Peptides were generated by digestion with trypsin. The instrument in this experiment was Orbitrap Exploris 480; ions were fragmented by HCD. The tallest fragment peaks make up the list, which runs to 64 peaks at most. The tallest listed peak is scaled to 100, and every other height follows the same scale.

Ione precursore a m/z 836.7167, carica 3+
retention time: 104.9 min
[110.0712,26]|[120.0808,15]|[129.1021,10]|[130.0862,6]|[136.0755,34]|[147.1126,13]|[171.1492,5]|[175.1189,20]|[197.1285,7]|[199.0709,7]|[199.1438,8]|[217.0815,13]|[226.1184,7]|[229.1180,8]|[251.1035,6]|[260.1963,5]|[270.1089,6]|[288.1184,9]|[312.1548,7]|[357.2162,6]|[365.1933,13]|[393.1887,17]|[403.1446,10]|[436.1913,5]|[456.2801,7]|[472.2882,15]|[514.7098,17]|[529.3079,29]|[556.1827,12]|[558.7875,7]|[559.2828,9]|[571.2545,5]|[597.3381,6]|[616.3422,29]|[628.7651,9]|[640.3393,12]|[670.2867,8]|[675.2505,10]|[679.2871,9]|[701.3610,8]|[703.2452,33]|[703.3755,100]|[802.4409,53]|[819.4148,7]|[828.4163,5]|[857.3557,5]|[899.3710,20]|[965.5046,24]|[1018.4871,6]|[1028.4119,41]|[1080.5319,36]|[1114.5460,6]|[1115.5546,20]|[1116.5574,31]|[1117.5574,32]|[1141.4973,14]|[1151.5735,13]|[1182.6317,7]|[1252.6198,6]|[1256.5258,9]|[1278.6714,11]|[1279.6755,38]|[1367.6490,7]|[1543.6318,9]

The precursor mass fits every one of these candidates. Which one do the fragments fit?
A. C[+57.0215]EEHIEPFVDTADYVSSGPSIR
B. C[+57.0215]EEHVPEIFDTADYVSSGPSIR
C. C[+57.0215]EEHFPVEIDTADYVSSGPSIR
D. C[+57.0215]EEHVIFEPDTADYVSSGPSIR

C. Ion matches (b and y): 18 for A, 18 for B, 22 for C and 18 for D.

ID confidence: very high
Identified fragments:
ion	m/z
y7+	703.3755
y8+	802.4409
b8+	1028.4119
y10+	1080.5319
imm(Y)	136.0755
b5+	703.2452
y5+	529.3079
y6+	616.3422
imm(H)	110.0712
y9+	965.5046
y1+	175.1189
b7+	899.3710
b8++	514.7098
imm(F)	120.0808
y4+	472.2882
b9+	1141.4973
DT internal	217.0815
y11+	1151.5735
b4+	556.1827
a5+	675.2505
DTAD internal	403.1446
DTA internal	288.1184
b11++	679.2871
b10+	1256.5258
b10++	628.7651
b13+	1543.6318
VE internal	229.1180
b11-H2O++	670.2867
DT-H2O internal	199.0709
y13+	1367.6490
PV internal	197.1285
DTA-H2O internal	270.1089
y12+	1252.6198
b9++	571.2545